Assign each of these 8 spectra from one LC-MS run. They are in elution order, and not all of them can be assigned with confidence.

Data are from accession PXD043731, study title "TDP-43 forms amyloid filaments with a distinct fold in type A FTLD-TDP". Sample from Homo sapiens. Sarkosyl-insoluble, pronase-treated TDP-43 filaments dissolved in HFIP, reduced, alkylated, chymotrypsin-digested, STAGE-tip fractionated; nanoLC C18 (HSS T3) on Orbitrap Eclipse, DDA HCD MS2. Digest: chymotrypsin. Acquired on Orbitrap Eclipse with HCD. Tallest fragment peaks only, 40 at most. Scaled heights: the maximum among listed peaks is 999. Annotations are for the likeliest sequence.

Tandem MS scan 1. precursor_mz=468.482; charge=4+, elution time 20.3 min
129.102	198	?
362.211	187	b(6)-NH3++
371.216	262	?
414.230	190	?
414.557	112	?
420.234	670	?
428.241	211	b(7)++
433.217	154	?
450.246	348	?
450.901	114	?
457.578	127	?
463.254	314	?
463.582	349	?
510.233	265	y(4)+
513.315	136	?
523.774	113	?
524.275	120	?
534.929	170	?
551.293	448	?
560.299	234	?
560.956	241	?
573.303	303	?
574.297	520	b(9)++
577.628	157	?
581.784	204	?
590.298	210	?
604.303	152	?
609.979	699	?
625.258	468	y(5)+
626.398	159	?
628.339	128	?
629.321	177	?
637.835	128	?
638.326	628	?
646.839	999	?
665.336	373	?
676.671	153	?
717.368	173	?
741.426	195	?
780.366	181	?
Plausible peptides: {"TTRPKRDYEVDGRDY": 0.90}
Mods: none; Theoretical neutral mass: 1869.8969 Da; Matched intensity: 15%; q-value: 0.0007

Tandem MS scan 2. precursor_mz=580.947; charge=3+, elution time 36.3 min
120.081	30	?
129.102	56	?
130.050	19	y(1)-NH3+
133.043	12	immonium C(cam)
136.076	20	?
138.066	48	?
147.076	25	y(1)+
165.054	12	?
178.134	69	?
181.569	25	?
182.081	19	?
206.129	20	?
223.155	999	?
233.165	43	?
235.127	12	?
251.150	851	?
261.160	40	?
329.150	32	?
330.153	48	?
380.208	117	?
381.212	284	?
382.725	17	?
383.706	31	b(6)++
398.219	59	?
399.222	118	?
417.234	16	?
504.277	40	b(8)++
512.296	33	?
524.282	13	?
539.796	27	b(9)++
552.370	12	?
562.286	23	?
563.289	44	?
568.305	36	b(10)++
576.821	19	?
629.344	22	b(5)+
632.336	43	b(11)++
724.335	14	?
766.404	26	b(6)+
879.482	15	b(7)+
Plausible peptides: {"MREIVHIQAGQC[+57.0215]GNQ": 0.45, "MREIVHLQAGQC[+57.0215]GNQ": 0.45}
I/L variants: identical fragment masses.

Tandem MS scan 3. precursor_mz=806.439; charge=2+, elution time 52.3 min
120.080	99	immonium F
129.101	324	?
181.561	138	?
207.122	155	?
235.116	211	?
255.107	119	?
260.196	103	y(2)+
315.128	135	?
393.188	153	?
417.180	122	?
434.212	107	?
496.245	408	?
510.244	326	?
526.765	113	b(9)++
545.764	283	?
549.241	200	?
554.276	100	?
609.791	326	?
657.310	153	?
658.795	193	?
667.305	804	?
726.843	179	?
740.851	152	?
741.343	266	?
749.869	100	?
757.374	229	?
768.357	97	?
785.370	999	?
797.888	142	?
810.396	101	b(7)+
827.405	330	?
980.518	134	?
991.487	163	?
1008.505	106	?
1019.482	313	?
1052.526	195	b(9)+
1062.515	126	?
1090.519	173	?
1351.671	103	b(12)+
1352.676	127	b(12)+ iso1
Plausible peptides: {"SFQPRGHLEIGEKL via the M+1 peak": 0.60}

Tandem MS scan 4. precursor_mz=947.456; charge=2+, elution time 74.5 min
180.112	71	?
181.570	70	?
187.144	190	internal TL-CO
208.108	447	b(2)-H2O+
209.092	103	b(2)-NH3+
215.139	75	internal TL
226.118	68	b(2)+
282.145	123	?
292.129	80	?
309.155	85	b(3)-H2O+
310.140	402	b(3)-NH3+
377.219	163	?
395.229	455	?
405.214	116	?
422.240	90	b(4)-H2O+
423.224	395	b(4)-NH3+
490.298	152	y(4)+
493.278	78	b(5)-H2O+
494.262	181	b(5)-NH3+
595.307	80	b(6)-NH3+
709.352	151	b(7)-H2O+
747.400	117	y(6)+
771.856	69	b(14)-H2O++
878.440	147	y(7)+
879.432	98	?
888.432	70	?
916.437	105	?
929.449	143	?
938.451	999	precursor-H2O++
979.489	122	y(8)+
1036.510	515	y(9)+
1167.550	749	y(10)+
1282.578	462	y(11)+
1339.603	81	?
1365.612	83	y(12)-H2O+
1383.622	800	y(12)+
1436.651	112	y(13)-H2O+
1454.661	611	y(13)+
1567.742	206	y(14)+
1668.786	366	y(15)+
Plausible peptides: {"QPTLATDMGTMQERITT": 0.99}
Mods: none; Theoretical neutral mass: 1892.8972 Da; Matched intensity: 83%; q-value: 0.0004

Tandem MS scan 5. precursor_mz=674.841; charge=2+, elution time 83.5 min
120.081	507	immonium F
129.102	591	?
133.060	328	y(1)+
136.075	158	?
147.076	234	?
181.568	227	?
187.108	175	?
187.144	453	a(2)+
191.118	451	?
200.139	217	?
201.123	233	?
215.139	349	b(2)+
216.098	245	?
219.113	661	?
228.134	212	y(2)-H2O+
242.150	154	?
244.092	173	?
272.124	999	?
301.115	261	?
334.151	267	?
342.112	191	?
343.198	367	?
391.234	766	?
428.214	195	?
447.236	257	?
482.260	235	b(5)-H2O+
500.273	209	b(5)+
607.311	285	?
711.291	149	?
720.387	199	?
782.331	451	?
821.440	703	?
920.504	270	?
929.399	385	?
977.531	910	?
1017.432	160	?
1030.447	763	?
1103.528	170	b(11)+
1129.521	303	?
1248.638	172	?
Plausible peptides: {"TIVDAVGFGDQIN": 0.80}

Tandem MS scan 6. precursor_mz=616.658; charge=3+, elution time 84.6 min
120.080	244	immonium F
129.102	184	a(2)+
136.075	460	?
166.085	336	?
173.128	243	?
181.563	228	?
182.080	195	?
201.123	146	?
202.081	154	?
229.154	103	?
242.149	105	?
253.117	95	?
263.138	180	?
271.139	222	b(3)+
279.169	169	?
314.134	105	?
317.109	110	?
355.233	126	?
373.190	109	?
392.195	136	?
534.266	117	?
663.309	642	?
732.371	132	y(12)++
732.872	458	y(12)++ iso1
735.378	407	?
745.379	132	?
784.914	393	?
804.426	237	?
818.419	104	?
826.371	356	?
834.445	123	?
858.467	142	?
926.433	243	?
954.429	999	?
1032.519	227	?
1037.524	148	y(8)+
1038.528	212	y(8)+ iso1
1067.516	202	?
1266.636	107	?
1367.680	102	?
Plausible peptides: {"VGNLPTDITEEDFKRL via the M+1 peak": 0.60}

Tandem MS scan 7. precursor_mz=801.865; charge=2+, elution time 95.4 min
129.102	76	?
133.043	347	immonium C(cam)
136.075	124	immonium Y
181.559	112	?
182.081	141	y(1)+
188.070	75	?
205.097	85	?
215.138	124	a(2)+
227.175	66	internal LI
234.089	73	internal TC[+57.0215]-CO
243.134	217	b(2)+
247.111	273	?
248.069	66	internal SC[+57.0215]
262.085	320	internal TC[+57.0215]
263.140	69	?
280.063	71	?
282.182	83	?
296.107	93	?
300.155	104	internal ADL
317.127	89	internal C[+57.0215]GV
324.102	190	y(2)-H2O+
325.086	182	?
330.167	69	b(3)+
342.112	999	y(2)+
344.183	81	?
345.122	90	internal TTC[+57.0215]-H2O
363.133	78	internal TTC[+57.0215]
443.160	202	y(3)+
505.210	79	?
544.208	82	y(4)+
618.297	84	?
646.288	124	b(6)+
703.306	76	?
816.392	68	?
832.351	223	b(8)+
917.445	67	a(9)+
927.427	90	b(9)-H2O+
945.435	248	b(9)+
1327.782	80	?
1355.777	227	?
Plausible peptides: {"LESC[+57.0215]GVADLITTC[+57.0215]Y via the M+1 peak": 0.99}
Mods: carbamidomethylation on C4 and carbamidomethylation on C13; Theoretical neutral mass: 1600.7113 Da; Matched intensity: 70%; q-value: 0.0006

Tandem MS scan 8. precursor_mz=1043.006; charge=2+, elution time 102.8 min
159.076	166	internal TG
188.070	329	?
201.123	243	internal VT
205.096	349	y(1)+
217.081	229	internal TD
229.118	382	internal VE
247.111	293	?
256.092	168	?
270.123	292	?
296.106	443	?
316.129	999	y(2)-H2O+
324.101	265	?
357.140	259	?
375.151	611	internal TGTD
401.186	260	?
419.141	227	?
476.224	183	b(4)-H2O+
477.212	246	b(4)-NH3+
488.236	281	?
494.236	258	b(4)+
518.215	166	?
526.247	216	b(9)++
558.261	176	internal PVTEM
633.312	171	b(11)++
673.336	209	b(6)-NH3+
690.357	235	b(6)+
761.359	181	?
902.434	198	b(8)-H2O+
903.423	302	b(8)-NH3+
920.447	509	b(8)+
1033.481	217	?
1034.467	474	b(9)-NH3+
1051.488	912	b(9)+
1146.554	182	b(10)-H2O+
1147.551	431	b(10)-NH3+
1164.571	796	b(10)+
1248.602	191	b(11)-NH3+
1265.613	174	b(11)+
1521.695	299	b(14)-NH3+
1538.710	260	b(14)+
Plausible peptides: {"QVEHPVTEMITGTDLVEW via the M+1 peak": 0.90}
Mods: none; Theoretical neutral mass: 2082.9932 Da; Matched intensity: 74%; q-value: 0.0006